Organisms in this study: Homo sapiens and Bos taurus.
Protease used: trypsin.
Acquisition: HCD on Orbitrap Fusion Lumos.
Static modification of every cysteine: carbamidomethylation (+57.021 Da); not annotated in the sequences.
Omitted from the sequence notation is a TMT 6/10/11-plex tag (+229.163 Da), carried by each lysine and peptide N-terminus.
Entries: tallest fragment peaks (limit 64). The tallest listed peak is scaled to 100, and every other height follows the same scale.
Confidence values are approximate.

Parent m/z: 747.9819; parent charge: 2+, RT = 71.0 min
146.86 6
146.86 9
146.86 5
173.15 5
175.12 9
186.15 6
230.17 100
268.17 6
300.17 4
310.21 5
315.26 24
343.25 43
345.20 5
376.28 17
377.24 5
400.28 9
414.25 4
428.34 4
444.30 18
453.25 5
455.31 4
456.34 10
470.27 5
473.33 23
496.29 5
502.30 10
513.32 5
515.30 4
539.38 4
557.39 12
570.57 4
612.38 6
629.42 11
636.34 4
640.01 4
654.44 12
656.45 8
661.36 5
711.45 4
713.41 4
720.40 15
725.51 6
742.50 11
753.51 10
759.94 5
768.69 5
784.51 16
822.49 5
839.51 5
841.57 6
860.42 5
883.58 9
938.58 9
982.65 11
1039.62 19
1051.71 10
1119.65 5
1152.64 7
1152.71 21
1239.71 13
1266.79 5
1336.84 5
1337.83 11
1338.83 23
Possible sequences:
- LITVQVVPVAAR 99%
Calculated monoisotopic mass: 1493.9496 Da
Mass error: -0.3 ppm
Intensity explained: 50%
Bond coverage: 8 of 11
Fragment assignments: [(175.12, "y1"), (230.17, "intact tag"), (268.17, "internal PVA"), (300.17, "y3-17"), (315.26, "a1"), (343.25, "b1"), (428.34, "a2"), (456.34, "b2"), (496.29, "y5-17"), (513.32, "y5"), (539.38, "b3-18"), (557.39, "b3"), (612.38, "y6"), (656.45, "b4"), (711.45, "y7"), (784.51, "b5"), (822.49, "y8-17"), (839.51, "y8"), (883.58, "b6"), (938.58, "y9"), (982.65, "b7"), (1039.62, "y10"), (1152.71, "y11")]